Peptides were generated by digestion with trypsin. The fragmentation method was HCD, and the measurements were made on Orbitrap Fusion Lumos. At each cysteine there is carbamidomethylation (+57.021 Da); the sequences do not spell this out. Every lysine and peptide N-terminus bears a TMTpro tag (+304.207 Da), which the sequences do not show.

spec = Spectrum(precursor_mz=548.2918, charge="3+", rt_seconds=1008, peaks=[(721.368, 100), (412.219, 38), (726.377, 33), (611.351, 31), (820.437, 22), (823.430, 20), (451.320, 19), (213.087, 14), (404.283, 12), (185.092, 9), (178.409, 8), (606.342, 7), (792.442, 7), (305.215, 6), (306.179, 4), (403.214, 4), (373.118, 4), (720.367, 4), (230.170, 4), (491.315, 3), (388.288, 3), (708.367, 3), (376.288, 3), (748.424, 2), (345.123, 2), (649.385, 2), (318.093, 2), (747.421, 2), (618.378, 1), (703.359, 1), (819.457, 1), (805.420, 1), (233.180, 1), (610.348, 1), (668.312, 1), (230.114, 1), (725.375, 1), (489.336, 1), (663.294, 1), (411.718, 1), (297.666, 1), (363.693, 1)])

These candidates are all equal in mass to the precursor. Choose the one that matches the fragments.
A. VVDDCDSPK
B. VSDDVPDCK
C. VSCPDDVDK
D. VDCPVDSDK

B

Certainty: very strong
Fragment annotation: [(721.368, "b4"), (412.219, "y4++"), (726.377, "y3"), (611.351, "y2"), (820.437, "b5"), (823.430, "y4"), (451.320, "y1"), (213.087, "internal PD"), (404.283, "b1"), (185.092, "internal PD-CO"), (606.342, "b3"), (792.442, "a5"), (305.215, "whole tag"), (306.179, "y2++"), (403.214, "y4-H2O++"), (373.118, "internal PDC"), (491.315, "b2"), (708.367, "y3-H2O"), (376.288, "a1"), (318.093, "internal SDD"), (703.359, "b4-H2O"), (805.420, "y4-H2O"), (297.666, "y2-NH3++"), (363.693, "y3++")]